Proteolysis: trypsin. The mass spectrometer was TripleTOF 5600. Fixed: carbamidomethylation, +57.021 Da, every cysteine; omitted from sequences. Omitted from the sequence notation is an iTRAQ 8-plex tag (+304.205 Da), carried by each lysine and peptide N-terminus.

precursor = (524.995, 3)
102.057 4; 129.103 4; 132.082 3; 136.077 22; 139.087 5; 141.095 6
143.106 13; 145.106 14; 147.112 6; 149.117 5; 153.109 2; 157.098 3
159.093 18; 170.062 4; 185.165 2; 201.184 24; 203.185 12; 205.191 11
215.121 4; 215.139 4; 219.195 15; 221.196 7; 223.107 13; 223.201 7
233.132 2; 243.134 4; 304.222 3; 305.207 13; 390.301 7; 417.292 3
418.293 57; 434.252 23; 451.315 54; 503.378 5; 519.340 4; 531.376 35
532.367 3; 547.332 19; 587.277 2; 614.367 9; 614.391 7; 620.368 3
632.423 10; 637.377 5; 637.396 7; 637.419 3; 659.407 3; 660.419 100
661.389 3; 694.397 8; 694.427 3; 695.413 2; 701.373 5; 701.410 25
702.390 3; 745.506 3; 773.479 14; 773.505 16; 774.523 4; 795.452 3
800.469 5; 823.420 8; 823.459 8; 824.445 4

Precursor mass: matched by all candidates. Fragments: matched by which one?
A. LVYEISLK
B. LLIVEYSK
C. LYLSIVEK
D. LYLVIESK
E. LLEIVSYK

Choose E, LLEIVSYK.

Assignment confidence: confident
Peak identities:
mz,ion
660.42,b3
418.29,b1
451.32,y1
531.38,b2
701.41,y3
136.08,immonium Y
773.51,b4
632.42,a3
390.30,a1
503.38,a2
800.47,y4
215.14,LE-28 internal
243.13,LE internal
745.51,a4